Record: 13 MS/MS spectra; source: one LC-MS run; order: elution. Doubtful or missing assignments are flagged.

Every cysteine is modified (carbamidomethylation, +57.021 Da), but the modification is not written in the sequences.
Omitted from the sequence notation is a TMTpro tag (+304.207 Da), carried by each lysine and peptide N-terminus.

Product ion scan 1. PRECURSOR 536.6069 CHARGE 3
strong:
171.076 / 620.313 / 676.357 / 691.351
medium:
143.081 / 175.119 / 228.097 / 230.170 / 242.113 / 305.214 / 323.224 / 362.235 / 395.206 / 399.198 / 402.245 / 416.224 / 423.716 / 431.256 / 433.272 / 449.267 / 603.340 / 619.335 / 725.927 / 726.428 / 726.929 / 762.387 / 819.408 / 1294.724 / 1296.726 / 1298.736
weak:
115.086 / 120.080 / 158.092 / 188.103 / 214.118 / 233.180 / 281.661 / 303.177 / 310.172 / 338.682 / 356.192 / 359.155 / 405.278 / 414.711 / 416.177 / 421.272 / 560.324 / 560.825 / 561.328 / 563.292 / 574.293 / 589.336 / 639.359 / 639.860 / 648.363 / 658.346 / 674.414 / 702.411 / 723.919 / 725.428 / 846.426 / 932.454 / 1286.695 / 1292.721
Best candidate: GSP[+15.9949]GGP[+15.9949]GAAGFP[+15.9949]GAR
Assignment confidence: 0.75
Runners-up: other (0.25)
Ion assignments: b5 676.357; y6 620.313; y7 691.351; internal-P[+15.9949]G 171.076; y4 416.224; b2 449.267; y9 819.408; b2-H2O 431.256; y4-NH3 399.198; internal-P[+15.9949]GA 242.113; y1 175.119; b4 619.335; y8 762.387; internal-AA 143.081; b1 362.235; cleaved tag 305.214; internal-P[+15.9949]GG 228.097; b7 846.426; imm F 120.080; y5 563.292; y10 932.454; a5 648.363; y1-NH3 158.092; a2 421.272; y3 303.177; b5-H2O 658.346; internal-AA-CO 115.086

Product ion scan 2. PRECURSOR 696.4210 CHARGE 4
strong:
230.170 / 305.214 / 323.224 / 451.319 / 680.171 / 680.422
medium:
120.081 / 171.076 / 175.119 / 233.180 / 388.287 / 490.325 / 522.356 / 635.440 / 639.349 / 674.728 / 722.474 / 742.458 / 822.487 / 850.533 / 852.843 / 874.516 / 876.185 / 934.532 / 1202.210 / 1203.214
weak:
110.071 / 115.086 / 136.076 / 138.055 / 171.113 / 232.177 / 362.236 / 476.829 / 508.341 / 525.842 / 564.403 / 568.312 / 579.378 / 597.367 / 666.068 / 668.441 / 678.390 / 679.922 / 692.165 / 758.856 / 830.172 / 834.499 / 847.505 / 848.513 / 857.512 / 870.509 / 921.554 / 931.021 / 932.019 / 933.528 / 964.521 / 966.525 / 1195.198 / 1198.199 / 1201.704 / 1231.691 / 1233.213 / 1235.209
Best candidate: KLEAM[+15.9949]TNSKQSIAK as its M+1 isotope
Assignment confidence: 0.99
Chemical formula: C97[13C]28H217N23[15N]8O35S
Bond coverage: 8 of 13
Species: Homo sapiens
Residues the ladder does not order: K1-E3, M5-T6, N7-K9
Ion assignments: parent-CH4SO 4+ isotope 680.422; parent-CH4SO 4+ 680.171; y1 451.319; cleaved tag 305.214; y2 522.356; y4 722.474; y8 2+ 742.458; b3 2+ 490.325; y5 850.533; y3 635.440; b4 2+ 525.842

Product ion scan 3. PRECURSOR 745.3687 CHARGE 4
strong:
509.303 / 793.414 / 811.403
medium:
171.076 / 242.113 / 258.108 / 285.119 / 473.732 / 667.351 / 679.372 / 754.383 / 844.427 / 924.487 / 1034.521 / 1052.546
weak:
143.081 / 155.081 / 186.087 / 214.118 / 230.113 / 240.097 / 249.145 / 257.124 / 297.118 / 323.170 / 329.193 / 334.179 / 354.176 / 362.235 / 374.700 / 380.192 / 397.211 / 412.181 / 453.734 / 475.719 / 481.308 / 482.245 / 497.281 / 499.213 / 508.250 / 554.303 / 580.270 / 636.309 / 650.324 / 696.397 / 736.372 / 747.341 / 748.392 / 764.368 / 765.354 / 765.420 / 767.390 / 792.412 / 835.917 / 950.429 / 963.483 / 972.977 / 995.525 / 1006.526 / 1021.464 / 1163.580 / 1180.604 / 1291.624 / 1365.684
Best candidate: GFP[+15.9949]GNP[+15.9949]GAP[+15.9949]GSPGPAGQQGAIGSP[+15.9949]GPAGPR
Assignment confidence: 0.70
Runners-up: other (0.30)
Ion assignments: b5 793.414; y9 811.403; b2 509.303; y7 667.351; internal-P[+15.9949]G 171.076; y12 1052.546; b8 1034.521; y10 924.487; b4 679.372; y19 2+ 844.427; internal-P[+15.9949]GN 285.119; y8 754.383; internal-P[+15.9949]GA 242.113; internal-P[+15.9949]GS 258.108; y13 1180.604; internal-P[+15.9949]G-CO 143.081; b7 963.483; internal-P[+15.9949]GS-H2O 240.097; y15 1365.684; y11 995.525; a8 1006.526; a5 765.420; y7 2+ 334.179; internal-PGPAGQ 508.250; a2 481.308; b1 362.235; internal-PGPA 323.170; y6 554.303; internal-PG 155.081; y7-NH3 650.324; y22 2+ 972.977; internal-GQ 186.087; y5 497.281; internal-QQ 257.124; internal-P[+15.9949]GAP[+15.9949]G 412.181; y3 329.193; y19-NH3 2+ 835.917; internal-PAGQ 354.176; y13-NH3 1163.580; y8-H2O 736.372; internal-P[+15.9949]GAP[+15.9949]GS 499.213; internal-PGPAG 380.192; b11 1291.624; y17 2+ 767.390; y5 2+ 249.145

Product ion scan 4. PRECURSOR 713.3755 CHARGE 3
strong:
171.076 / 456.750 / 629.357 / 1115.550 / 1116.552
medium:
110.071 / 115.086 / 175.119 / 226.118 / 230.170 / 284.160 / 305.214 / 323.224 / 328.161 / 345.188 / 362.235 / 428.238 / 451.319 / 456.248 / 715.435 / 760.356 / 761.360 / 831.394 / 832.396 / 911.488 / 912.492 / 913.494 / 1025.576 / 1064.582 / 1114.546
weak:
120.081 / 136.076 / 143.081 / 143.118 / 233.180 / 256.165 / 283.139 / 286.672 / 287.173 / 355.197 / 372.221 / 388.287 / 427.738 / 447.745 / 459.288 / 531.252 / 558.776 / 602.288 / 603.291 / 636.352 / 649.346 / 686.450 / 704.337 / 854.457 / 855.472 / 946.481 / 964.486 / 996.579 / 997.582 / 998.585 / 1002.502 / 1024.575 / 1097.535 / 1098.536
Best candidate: GPP[+15.9949]GPQGLP[+15.9949]GLAGTAGEP[+15.9949]GR
Assignment confidence: 0.75
Runners-up: other (0.25)
Ion assignments: b4 629.357; b1 362.235; y12 1114.546; y3 345.188; y1 175.119; y8 760.356; internal-GLP[+15.9949] 284.160; b7 911.488; y9 831.394; cleaved tag 305.214; y3-NH3 328.161; internal-GPQ 283.139; y5 531.252; b8 1024.575; internal-P[+15.9949]GLA 355.197; a8 2nd isotope 998.585; y6 602.288; b2 459.288; a8 isotope 997.582; a8 996.579

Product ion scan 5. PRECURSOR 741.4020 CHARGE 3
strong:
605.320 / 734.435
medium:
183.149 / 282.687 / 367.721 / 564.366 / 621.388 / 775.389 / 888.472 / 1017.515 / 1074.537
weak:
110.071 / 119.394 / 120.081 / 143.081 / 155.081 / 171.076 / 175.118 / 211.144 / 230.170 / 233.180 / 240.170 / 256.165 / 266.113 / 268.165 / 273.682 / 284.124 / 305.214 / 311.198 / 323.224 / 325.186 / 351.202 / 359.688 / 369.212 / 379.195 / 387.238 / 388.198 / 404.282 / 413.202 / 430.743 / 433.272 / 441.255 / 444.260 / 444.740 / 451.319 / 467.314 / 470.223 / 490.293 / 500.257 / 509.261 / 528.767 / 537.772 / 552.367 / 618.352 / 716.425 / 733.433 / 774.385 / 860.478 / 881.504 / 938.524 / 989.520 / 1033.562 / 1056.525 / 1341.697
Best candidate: QGDP[+15.9949]GIEGPIGFP[+15.9949]GP[+15.9949]K
Assignment confidence: 0.75
Runners-up: other (0.25)
Ion assignments: y4 734.435; b3 605.320; b8 1074.537; b5 775.389; b6 888.472; b7 1017.515; y2 564.366; internal-PI-CO 183.149; y4 2+ 367.721; y2 2+ 282.687; y3 621.388; a6 860.478; imm F 120.081; internal-P[+15.9949]G 171.076; internal-GPI 268.165; y6 938.524; internal-GP 155.081; b1 433.272; y4-H2O 716.425; cleaved tag 305.214; internal-P[+15.9949]G-CO 143.081; y5 881.504; internal-PI 211.144; y1 451.319; b11 1341.697; y3 2+ 311.198; internal-GPIG 325.186; b8-H2O 1056.525; internal-P[+15.9949]GIE 413.202; internal-EGP-H2O 266.113; b2 490.293; internal-P[+15.9949]GIEG 470.223; a7 989.520; y5 2+ 441.255; internal-EGP 284.124

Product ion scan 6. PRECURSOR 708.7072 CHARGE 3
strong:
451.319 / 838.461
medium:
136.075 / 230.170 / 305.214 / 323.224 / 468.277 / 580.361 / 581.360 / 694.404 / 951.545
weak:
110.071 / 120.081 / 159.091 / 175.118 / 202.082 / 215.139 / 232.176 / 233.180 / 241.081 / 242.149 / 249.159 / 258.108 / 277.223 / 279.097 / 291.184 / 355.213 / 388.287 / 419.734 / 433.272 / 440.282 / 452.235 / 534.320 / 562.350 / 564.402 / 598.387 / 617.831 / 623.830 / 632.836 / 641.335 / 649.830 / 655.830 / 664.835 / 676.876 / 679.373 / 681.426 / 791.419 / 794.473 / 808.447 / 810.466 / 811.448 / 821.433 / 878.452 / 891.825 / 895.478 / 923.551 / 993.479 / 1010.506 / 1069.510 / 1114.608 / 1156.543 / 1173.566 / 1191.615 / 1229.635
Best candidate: YLQEIYN[+0.9840]SNNQ[+0.9840]K
Assignment confidence: 0.98
Chemical formula: C82[13C]14H148N18[15N]4O31
Precursor error: -1.6 ppm
Bond coverage: 10 of 11
Species: Homo sapiens
Residues the ladder does not order: Q3-E4
Ion assignments: b4 838.461; y1 451.319; imm Y 136.075; b2 581.360; b1 468.277; b5 951.545; y2 580.361; cleaved tag 305.214; y3 694.404; a4 810.466; y5 895.478; y2-H2O 562.350; y6-NH3 993.479; y6 1010.506; internal-YN[+0.9840] 279.097; y5-NH3 878.452; y4 808.447; a1 440.282; internal-QE 258.108; y7-NH3 1156.543; y4-NH3 791.419; b7 1229.635; y7 1173.566; a5 923.551; internal-SN 202.082; a3 681.426; b6 1114.608; b4-NH3 821.433; internal-LQ 242.149

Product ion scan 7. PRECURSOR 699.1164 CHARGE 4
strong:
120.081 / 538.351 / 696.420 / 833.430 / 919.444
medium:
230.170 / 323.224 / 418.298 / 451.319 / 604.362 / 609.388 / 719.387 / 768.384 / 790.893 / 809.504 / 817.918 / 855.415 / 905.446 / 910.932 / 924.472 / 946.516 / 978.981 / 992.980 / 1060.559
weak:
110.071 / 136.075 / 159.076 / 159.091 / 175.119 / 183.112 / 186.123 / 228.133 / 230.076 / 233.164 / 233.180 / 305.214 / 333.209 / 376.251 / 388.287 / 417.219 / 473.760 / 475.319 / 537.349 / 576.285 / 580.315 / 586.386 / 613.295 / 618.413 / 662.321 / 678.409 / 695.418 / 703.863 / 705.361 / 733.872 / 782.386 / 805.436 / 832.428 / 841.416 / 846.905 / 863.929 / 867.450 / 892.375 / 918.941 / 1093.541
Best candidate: LGEDNINVVEGNEQFISASK with a sodium ion in place of a proton (+21.982 Da) (unlocalised)
Assignment confidence: 0.90
Species: Bos taurus
Ion assignments: b5 833.430; y4 696.420; imm F 120.081; y2 538.351; y1 451.319; b4 719.387; y3 609.388; b1 418.298; y12 2+ 817.918; b3 604.362; y11 2+ 768.384; y14 2+ 924.472; b7 1060.559; b6 946.516; y5 809.504; cleaved tag 305.214; b2 475.319; y4-H2O 678.409; y13 2+ 867.450; internal-SA 159.076; internal-DN 230.076; internal-NI 228.133; a5 805.436

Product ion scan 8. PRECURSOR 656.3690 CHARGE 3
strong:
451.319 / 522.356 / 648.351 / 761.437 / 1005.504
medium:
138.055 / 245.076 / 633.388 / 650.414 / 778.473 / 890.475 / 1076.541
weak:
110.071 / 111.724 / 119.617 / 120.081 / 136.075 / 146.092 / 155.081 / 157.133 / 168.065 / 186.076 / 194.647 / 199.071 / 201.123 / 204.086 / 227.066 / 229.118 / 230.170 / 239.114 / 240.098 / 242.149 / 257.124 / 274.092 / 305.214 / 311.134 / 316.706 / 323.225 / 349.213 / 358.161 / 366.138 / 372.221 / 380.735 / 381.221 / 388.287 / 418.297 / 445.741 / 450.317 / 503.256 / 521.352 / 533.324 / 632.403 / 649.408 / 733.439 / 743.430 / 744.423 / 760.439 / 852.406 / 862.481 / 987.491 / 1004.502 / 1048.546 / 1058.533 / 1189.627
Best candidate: LN[+0.9840]DLEDALQQAK
Assignment confidence: 0.99
Chemical formula: C73[13C]14H145N17[15N]4O29
Precursor error: -0.8 ppm
Bond coverage: 11 of 11
Species: Homo sapiens
Residues the ladder does not order: none
Ion assignments: b3 648.351; b4 761.437; b6 1005.504; y2 522.356; y1 451.319; b7 1076.541; y3 650.414; y4 778.473; internal-ED 245.076; b5 890.475; y3-NH3 633.388; b8 1189.627; b2 533.324; cleaved tag 305.214; b1 418.297; internal-ED-H2O 227.066; internal-LQ 242.149; internal-QQ 257.124; b4-H2O 743.430; y3-H2O 632.403; a7 1048.546; internal-DLE 358.161; b7-H2O 1058.533; b6-H2O 987.491; internal-DL 229.118; a5 862.481; a4 733.439; internal-DL-CO 201.123

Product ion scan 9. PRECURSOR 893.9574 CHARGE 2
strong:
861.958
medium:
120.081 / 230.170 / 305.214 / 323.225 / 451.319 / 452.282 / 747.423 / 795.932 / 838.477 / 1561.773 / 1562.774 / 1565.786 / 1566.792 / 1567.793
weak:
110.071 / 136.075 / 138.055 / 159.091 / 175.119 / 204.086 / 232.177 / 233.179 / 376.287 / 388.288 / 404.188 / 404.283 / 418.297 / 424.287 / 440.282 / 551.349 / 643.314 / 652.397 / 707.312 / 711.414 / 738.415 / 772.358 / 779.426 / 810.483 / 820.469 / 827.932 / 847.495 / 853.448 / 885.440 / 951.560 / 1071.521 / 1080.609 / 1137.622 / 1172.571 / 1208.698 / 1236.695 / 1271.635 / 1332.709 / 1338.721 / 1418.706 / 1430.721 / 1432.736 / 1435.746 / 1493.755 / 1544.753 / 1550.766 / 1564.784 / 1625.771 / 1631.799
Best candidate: FVTWIEGVM[+15.9949]RN[+0.9840]N
Assignment confidence: 0.60
Runners-up: FVTWIEGVM[+15.9949]RNN[+0.9840] (0.35)
Species: Homo sapiens
Ion assignments (first sequence): parent-CH4SO 2+ 861.958; imm F 120.081; b1 452.282; cleaved tag 305.214; b4 838.477; b2 551.349; y6-CH4SO 643.314; b3 652.397; imm W 159.091; y10-CH4SO 1172.571; y11-CH4SO 1271.635; a1 424.287; b5 951.560; b6 1080.609; y9-CH4SO 1071.521; parent-NH3 2+ 885.440; b7 1137.622; a8 1208.698; b8 1236.695; b11 2+ 827.932; a4 810.483; y7-CH4SO 772.358; y3 404.188; b4-H2O 820.469; y6 707.312

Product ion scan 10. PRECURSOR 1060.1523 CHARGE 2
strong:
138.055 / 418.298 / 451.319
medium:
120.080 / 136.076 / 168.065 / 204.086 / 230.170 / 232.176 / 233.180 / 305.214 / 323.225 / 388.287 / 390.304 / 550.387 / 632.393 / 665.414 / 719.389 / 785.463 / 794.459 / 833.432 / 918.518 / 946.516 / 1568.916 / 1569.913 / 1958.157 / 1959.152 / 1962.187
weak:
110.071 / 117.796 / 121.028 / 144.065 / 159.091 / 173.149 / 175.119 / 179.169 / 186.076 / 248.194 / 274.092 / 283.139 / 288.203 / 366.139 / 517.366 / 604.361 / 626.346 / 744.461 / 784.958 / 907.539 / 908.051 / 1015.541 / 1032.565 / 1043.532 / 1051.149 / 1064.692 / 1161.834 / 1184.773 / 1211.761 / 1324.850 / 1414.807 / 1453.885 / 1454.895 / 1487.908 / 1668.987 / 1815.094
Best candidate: LVDKFLEDVK as its M+1 isotope
Assignment confidence: 0.99
Chemical formula: C80[13C]21H167N15[15N]6O26
Bond coverage: 9 of 9
Species: Homo sapiens
Residues the ladder does not order: none
Ion assignments: y1 451.319; b1 418.298; b8 isotope 1569.913; y2 550.387; cleaved tag 305.214; imm F 120.080; b8 1568.916; y3 665.414; a1 390.304; b3 632.393; y4 794.459; b8 2+ isotope 785.463; b5 1211.761; b7 isotope 1454.895; b4 1064.692; b2 517.366; b7 1453.885; b6 1324.850; y5 907.539; b8 2+ 784.958

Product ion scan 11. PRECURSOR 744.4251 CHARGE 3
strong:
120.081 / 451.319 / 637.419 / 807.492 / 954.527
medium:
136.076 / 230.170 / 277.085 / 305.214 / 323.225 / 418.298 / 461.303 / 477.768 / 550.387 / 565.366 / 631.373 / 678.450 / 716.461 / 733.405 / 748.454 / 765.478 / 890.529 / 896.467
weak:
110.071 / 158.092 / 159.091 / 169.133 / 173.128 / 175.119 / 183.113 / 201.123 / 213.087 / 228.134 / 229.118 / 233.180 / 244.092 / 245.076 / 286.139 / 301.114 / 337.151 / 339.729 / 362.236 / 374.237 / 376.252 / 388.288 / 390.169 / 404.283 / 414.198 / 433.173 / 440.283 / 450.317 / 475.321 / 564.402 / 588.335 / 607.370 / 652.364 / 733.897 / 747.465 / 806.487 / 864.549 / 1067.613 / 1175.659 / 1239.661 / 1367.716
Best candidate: LFLEM[+15.9949]IGN[+0.9840]QVQSVK
Assignment confidence: 0.85
Runners-up: other (0.15)
Chemical formula: C88[13C]14H169N19[15N]4O29S
Precursor error: +0.3 ppm
Bond coverage: 12 of 13
Species: Homo sapiens
Residues the ladder does not order: G7-N8
Ion assignments: y1 451.319; b4 807.492; b5 954.527; imm F 120.081; y3 637.419; b3 678.450; y4 765.478; y2 550.387; b2 565.366; cleaved tag 305.214; b1 418.298; y4-NH3 748.454; b5-CH4SO 890.529; internal-EM[+15.9949] 277.085; y5 864.549; b6 1067.613; internal-N[+0.9840]Q 244.092; b8 1239.661; y4-H2O 747.465; b9 1367.716; internal-IGN[+0.9840]Q 414.198; internal-GN[+0.9840]Q 301.114; internal-IGN[+0.9840] 286.139; internal-QV 228.134; internal-LEM[+15.9949] 390.169; y4-H2O 2+ 374.237; internal-M[+15.9949]IGN[+0.9840] 433.173; b8-CH4SO 1175.659

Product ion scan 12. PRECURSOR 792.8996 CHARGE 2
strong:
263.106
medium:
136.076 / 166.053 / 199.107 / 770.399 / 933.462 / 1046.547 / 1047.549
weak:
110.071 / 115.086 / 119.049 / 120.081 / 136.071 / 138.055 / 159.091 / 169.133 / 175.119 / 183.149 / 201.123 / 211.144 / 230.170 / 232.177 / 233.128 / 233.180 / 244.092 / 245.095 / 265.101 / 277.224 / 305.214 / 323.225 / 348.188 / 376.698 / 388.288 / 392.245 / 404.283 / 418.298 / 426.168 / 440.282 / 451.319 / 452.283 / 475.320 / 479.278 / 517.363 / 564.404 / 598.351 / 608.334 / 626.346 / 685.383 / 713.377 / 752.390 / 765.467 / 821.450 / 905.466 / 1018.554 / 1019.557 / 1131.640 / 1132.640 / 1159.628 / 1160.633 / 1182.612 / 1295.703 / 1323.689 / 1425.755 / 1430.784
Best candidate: SSFSGYLLYPM[+15.9949]
Assignment confidence: 0.95
Chemical formula: C68[13C]7H110N12[15N]2O21S
Precursor error: -1.2 ppm
Bond coverage: 10 of 10
Species: Homo sapiens
Residues the ladder does not order: none
Ion assignments: y2 263.106; imm Y 136.076; b6 933.462; b5 770.399; b7 isotope 1047.549; y1 166.053; y2-CH4SO 199.107; b7 1046.547; imm F 120.081; a6 905.466; cleaved tag 305.214; b8 1159.628; y3 426.168; b4 713.377; b3 626.346; b1 392.245; b2 479.278; a7 isotope 1019.557; a7 1018.554; b5-H2O 752.390; a3 598.351; a4 685.383; y2-H2O 245.095; b3-H2O 608.334; a8 1131.640

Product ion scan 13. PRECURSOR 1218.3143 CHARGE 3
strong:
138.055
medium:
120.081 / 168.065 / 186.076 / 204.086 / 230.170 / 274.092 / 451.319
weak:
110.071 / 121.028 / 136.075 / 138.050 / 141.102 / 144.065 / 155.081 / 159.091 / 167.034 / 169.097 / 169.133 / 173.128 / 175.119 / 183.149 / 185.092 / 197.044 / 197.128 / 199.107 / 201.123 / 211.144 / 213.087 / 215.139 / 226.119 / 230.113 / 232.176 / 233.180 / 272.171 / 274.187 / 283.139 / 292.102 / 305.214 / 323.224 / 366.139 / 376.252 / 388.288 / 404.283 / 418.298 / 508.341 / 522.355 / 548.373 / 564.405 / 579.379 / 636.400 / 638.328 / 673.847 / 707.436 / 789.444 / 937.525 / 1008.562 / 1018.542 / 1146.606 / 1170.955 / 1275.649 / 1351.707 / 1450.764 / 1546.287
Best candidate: QQVEGTAQEAVSAAGAAAQQVVDQ[+0.9840]ATEAGQK as its M+2 isotope
Assignment confidence: 0.55
Runners-up: QQVEGTAQEAVSAAGAAAQQVVDQATEAGQK as its M+3 isotope (0.30)
Species: Homo sapiens
Ion assignments (first sequence): y1 451.319; cleaved tag 305.214; y3 636.400; y4 707.436; y11 1450.764; y2 579.379; b8 1146.606; b9 1275.649; b7 1018.542; y7 1008.562; y6 937.525; y10 1351.707; b4 789.444

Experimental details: Organism(s): Homo sapiens. The protease used was trypsin. Note that the data were acquired on Orbitrap Exploris 480 with HCD fragmentation.